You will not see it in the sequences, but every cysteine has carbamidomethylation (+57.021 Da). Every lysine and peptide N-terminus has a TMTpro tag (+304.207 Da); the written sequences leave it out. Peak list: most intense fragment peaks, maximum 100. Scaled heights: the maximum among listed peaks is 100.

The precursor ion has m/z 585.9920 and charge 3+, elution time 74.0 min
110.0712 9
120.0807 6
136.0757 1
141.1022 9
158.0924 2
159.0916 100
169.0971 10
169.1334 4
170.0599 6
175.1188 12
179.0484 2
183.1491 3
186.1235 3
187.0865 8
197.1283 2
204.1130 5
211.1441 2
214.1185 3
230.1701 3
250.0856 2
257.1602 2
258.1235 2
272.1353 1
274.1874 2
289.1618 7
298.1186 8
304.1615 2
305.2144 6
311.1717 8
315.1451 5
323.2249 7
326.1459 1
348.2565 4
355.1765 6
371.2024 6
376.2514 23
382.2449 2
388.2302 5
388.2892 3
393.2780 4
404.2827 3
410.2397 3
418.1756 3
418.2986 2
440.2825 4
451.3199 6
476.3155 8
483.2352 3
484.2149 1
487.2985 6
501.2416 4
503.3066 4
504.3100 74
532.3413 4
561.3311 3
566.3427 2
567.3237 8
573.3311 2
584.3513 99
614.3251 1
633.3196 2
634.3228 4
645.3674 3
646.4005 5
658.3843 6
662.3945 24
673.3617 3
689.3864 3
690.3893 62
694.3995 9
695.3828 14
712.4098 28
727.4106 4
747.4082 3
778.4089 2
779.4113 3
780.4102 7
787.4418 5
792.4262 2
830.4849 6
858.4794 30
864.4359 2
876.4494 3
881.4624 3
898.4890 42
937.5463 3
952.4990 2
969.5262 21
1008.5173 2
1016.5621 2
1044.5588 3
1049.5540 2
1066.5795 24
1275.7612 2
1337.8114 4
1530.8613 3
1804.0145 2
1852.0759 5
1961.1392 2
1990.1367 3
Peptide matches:
1. AQWPAWQPVNVR 0.99
Modified residues: only the fixed ones | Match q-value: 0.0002 | Observed mass: 1754.954 Da
Peak assignments: 141.1022 [int PA-CO], 158.0924 [y1-NH3+], 159.0916 [W immonium], 169.0971 [int PA], 169.1334 [int PV-CO], 175.1188 [y1+], 186.1235 [int VN-CO], 197.1283 [int PV], 214.1185 [int VN], 257.1602 [y2-NH3+], 258.1235 [int AW], 274.1874 [y2+], 305.2144 [cleaved tag], 311.1717 [int PVN], 315.1451 [int QW], 348.2565 [a1+], 355.1765 [int WPA], 371.2024 [y3-NH3+], 376.2514 [b1+], 388.2302 [y3+], 410.2397 [int PVNV], 476.3155 [a2+], 483.2352 [int QWPA], 487.2985 [y4+], 504.3100 [b2+], 567.3237 [y5-NH3+], 584.3513 [y5+], 662.3945 [a3+], 673.3617 [b3-NH3+], 690.3893 [b3+], 695.3828 [y6-NH3+], 712.4098 [y6+], 787.4418 [b4+], 830.4849 [a5+], 858.4794 [b5+], 881.4624 [y7-NH3+], 898.4890 [y7+], 952.4990 [y8-NH3+], 969.5262 [y8+], 1016.5621 [a6+], 1044.5588 [b6+], 1049.5540 [y9-NH3+], 1066.5795 [y9+]

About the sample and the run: This one is from Rattus norvegicus. The sample: material: hippocampus; time: young adult (8 weeks old at start); tmt mix: ethanol gavage and water gavage rats; fraction: 14. The peptides result from digestion with trypsin. Mass spectrometer used: Q Exactive HF.